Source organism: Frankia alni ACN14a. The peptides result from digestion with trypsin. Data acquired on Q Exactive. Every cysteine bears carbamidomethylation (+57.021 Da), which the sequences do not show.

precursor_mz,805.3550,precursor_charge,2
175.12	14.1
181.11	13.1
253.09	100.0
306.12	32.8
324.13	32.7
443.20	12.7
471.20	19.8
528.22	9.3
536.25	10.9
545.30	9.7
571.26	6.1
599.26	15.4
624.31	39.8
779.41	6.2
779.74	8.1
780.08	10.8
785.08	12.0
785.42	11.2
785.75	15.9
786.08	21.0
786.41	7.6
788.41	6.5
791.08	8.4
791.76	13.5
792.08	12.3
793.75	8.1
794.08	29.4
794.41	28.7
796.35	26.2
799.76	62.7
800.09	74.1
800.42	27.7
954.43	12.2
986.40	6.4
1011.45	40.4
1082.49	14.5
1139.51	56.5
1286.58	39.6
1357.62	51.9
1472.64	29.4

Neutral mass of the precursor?
1608.695 Da, i.e. (m/z − 1.00728) × 2.

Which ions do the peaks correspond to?
175.12 [y1] | 624.31 [y6] | 954.43 [y10] | 1011.45 [y11] | 1082.49 [y12] | 1139.51 [y13] | 1286.58 [y14] | 1357.62 [y15] | 1472.64 [y16] | 253.09 [b2] | 324.13 [b3] | 471.20 [b4] | 528.22 [b5] | 599.26 [b6] | 986.40 [b11] | 306.12 [b3-H2O] | 443.20 [a4] | 571.26 [a6]

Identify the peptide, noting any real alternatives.
#1 HDAFGAGGTGDTSGFGR, probability 99%

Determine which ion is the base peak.
m/z 253.09: b2, the first 2 residues (HD), charge 1+.

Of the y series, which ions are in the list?
y1, y6, y10, y11, y12, y13, y14, y15 and y16.

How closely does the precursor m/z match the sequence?
Referenced to the computed m/z of 805.3531, the error is +2.3 ppm.

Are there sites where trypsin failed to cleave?
Missed sites: 0.